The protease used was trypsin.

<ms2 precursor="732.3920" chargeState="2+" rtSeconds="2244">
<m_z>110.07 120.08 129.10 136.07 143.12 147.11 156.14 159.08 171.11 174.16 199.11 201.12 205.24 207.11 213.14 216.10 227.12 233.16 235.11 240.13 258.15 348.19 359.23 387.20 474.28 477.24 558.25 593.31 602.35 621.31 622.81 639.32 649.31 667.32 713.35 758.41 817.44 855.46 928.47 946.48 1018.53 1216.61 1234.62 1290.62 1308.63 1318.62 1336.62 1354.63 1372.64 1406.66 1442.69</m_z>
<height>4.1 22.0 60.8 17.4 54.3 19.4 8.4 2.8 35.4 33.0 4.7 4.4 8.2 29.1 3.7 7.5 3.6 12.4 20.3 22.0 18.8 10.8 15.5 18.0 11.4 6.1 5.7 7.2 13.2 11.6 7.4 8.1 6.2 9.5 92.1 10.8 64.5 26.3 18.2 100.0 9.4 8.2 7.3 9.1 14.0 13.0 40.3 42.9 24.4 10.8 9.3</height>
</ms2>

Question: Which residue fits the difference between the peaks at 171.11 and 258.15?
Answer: Between the peaks lies a gap of 87.04, matching serine (S), for which the residue mass is 87.03.

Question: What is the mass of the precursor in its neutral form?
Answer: Using (m/z − 1.00728) × 2, the mass is 1462.769 Da.

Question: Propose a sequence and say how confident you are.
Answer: AVSFIESQQDVLK - 99%

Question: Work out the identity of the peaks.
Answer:
y4: 474.28
y5: 602.35
y7: 817.44
y8: 946.48
b2: 171.11
b3: 258.15
y1-H2O: 129.10
y8-H2O: 928.47
b3-H2O: 240.13
b4-H2O: 387.20
a2: 143.12
internal-SFI: 348.19
immonium F: 120.08

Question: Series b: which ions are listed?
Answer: b2 and b3.

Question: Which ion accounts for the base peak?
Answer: Peak m/z 946.48 -> y8: the last 8 residues (ESQQDVLK), charge 1+.

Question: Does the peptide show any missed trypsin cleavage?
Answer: There are none.

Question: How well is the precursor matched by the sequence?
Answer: Theoretical m/z 732.3907; mass error +1.8 ppm.